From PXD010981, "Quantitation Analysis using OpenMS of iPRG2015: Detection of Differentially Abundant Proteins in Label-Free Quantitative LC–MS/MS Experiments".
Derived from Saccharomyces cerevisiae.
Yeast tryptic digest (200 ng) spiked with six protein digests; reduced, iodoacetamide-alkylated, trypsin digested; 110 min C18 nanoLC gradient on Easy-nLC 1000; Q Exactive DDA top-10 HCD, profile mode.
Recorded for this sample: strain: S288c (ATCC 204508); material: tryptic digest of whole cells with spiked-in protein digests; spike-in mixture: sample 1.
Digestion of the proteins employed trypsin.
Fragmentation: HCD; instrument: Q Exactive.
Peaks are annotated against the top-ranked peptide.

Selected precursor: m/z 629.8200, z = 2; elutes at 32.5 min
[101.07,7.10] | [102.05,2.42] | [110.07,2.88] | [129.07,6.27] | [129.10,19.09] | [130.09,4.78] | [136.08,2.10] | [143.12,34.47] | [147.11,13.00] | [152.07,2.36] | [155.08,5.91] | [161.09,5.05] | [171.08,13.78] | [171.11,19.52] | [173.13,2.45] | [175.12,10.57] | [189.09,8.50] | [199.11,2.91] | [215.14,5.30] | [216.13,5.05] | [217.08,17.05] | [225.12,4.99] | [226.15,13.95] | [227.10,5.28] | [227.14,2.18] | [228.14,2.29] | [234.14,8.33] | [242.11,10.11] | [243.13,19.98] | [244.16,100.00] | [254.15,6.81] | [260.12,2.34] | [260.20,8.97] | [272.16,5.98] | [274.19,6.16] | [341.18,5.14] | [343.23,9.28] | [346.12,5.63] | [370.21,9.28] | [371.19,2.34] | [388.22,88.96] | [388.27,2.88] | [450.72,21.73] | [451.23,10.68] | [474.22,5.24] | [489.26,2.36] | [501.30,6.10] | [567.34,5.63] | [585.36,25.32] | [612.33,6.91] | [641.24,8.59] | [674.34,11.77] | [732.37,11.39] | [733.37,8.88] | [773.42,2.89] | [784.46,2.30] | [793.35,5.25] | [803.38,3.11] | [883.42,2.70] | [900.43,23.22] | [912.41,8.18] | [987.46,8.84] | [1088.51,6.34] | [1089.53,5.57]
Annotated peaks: 244.16 -> a(3) | 143.12 -> a(2) | 900.43 -> y(8) | 450.72 -> y(8)^2 | 171.11 -> b(2) | 129.10 -> y(1)-H2O | 147.11 -> y(1) | 674.34 -> y(6) | 260.20 -> y(2) | 987.46 -> y(9) | 641.24 -> int PEGQND | 101.07 -> Imm-Q | 254.15 -> b(3)-H2O | 1088.51 -> y(10) | 272.16 -> b(3) | 341.18 -> b(4)-H2O | 130.09 -> y(1)-NH3 | 803.38 -> y(7) | 883.42 -> y(8)-NH3 | 102.05 -> Imm-E | 489.26 -> y(4)
Top candidate: AVTSPEGQNDLK, probability 90%
Explained intensity: 45%
Bond coverage: 8 of 11
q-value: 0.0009
Protein match: Branchpoint-bridging protein (MSL5, Q12186)
Species: Saccharomyces cerevisiae
Observed mass: 1257.625 Da
Order taken from the database: A1-V2, G7-Q8, N9-D10